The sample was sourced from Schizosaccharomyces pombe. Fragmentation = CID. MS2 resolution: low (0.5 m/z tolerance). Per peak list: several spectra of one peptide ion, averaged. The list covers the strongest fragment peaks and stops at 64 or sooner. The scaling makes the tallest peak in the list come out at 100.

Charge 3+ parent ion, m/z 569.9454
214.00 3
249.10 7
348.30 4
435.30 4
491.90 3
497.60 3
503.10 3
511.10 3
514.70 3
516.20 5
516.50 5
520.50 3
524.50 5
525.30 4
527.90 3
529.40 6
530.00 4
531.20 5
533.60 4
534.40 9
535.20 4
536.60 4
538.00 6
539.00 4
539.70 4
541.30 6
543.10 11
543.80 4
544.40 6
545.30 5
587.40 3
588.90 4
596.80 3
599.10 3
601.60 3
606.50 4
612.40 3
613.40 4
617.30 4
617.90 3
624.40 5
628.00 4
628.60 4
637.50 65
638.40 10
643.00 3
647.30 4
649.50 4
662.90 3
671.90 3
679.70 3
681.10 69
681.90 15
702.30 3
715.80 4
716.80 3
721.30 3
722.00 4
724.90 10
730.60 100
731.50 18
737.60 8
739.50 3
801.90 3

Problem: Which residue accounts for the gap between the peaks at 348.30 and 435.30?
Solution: Difference 87.00, in line with serine (S) (residue mass 87.03).

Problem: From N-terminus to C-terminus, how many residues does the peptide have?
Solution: It has 16 residues.

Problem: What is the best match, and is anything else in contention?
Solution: {"TM(ox)VSPPSRPDSTSTTK": 0.99}

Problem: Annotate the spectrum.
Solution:
249.10  b2
348.30  b3
435.30  b4
543.10  b10++
624.40  y6
637.50  y12++
681.10  y13++
730.60  y14++